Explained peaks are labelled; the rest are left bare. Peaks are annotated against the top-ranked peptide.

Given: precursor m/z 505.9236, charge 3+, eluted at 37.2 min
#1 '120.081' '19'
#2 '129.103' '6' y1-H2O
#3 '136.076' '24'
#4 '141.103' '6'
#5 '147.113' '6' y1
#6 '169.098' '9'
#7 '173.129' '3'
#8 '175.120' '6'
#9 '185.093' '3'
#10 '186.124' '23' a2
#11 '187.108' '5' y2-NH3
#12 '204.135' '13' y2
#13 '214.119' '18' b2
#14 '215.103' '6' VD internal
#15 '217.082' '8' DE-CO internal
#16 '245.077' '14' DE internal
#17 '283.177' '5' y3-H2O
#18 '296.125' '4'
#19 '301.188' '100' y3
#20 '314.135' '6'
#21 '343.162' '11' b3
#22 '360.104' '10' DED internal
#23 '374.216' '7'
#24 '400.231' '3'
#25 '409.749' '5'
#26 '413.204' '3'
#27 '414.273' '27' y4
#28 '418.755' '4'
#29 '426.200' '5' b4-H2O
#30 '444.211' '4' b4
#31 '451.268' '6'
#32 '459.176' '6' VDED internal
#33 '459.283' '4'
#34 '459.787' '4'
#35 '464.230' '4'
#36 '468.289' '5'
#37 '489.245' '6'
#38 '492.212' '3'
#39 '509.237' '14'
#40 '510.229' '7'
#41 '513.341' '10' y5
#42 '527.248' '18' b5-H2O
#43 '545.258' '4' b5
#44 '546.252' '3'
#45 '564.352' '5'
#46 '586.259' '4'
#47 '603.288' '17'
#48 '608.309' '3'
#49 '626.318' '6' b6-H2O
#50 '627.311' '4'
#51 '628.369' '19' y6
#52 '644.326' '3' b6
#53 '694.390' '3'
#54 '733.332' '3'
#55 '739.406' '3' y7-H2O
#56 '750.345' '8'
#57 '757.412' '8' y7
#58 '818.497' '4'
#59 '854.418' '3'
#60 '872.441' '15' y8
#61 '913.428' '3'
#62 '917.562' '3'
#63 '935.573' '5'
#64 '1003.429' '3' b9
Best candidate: NVETTVDEDVLPGK
Confidence: confident
Theoretical neutral mass: 1514.7464 Da | Error: +1.7 ppm | Bond coverage: 12 of 13 | Protein match: Glycoprotein integral membrane protein 1 (GINM1, Q9NU53) | Residues: 211-224 | Protein's organism: Homo sapiens | Order taken from the database: N1-V2

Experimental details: Sample origin: Homo sapiens. Peptides were generated by digestion with trypsin. Peptide fragmentation: HCD.